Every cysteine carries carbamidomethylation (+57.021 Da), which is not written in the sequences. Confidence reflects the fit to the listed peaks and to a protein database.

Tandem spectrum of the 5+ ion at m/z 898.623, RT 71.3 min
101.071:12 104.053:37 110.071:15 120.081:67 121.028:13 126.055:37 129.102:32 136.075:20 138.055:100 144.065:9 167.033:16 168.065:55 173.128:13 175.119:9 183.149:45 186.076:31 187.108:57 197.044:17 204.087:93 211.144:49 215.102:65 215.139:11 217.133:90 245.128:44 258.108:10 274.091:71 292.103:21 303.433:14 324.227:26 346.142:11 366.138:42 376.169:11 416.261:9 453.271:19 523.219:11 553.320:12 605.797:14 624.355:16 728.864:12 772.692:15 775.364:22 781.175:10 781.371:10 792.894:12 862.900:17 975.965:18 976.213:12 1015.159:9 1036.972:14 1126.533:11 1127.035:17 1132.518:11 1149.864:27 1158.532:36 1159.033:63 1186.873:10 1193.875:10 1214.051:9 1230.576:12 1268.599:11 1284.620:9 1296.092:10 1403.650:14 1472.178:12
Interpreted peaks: imm. F (120.081) | b(2) (215.102) | y(19)++ isotope (1159.033) | a(2) (187.108) | imm. M (104.053) | y(19)++ (1158.532) | y(28)+++ (1149.864) | PLL internal (324.227) | y(13)++ (775.364) | imm. Y (136.075) | PLLE internal (453.271) | b(19)-H2O++ (1127.035) | y(5) (624.355) | imm. H (110.071) | y(19)+++ (772.692) | y(30)+++ (1230.576) | y(4) (553.320) | imm. Q (101.071) | b(3) (346.142) | MPF internal (376.169) | y(19)-CH4SO++ (1126.533) | PFYD internal (523.219) | y(21)++ (1296.092) | y(3) (416.261) | y(20)-NH3++ (1214.051) | y(1) (175.119) | y(11) (1284.620)
Ranked matches:
#1 N(+0.98)VMPFPLLEPFNFHDVFQPFYDMIHQAQQAM(+15.99)DAHLQR - favoured, 80%
#2 anything else - outside chance, 20%
Precursor neutral mass: 4488.079 Da

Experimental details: The enzyme used for digestion was trypsin. Tandem mass spectra were obtained on Q Exactive HF-X.